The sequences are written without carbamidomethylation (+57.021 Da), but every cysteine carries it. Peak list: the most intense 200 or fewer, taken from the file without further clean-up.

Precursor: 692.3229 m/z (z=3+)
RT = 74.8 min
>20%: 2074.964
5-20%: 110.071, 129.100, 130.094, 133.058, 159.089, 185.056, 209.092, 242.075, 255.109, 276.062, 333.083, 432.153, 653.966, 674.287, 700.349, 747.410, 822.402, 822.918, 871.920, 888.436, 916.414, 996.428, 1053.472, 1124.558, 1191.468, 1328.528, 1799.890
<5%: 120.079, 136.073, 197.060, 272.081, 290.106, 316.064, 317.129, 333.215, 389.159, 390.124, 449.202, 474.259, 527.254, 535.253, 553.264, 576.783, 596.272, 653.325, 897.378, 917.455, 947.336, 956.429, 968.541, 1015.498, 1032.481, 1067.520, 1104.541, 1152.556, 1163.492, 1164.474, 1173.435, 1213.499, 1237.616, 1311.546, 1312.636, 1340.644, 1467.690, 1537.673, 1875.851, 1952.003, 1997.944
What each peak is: 110.071: imm H, 129.100: y(1)-H2O+, 276.062: b(2)+, 333.083: b(3)+, 333.215: y(3)+, 432.153: b(4)+, 747.410: y(7)+, 822.402: y(14)++, 871.920: y(15)++, 947.336: b(8)+, 956.429: b(17)-NH3++, 1015.498: y(9)+, 1191.468: b(10)+, 1328.528: b(11)+, 1799.890: y(16)+
Top hit: DCGVEDDRLMHVISDSVK
Posterior probability: 90%
Modified residues: only the fixed ones
Chemical formula: C84H139N25O32S2
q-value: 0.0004
Order taken from the database: D1-C2, E5-R8, V12-D15, S16-K18

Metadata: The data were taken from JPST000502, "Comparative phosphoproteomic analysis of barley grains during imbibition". Embryos from imbibed half-grains were extracted in 8 M urea, digested with Lys-C and trypsin, and SDB-XC desalted. Phosphopeptides were enriched by HAMMOC titania tips and analysed by LC-MS/MS on a TripleTOF 5600. Recorded for this sample: organism: Hordeum vulgare; strain: Golden Promise; material: embryo; extract: phosphopeptide enrichment (HAMMOC, titania). The proteins underwent trypsin digestion. Instrument for these spectra: TripleTOF 5600.